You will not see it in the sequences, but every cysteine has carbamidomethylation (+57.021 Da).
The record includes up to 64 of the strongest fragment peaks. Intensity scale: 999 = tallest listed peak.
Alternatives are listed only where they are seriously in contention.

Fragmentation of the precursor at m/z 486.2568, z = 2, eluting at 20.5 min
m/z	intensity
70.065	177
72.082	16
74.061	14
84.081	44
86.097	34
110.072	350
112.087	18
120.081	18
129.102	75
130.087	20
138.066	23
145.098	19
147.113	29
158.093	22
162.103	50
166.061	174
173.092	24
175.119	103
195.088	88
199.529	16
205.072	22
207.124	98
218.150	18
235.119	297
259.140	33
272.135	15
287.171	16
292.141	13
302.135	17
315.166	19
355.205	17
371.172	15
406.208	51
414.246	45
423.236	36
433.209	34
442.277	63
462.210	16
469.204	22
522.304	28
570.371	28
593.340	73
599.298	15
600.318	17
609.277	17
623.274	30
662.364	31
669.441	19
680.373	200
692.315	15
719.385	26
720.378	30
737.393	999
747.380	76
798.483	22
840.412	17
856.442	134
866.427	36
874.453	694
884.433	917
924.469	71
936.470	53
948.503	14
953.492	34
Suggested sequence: PHGSAVFTR (high)
Backbone bonds with an ion: 7 of 8 | Observed mass: 970.499 Da | Residues the ladder does not order: F7-T8
Labelled peaks:
175.119  y1
423.236  y3
522.304  y4
593.340  y5
680.373  y6
737.393  y7
874.453  y8
235.119  b2
292.141  b3
158.093  y1-17
259.140  y2-17
406.208  y3-17
662.364  y6-18
719.385  y7-18
856.442  y8-18
207.124  a2
195.088  int. HG
315.166  int. GSAV
70.065  imm(P)
72.082  imm(V)
74.061  imm(T)
110.072  imm(H)
112.087  imm(R-17)
120.081  imm(F)

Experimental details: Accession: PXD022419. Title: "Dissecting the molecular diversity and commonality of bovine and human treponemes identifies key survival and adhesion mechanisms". Protease for the digest: trypsin. Data were collected on Q Exactive.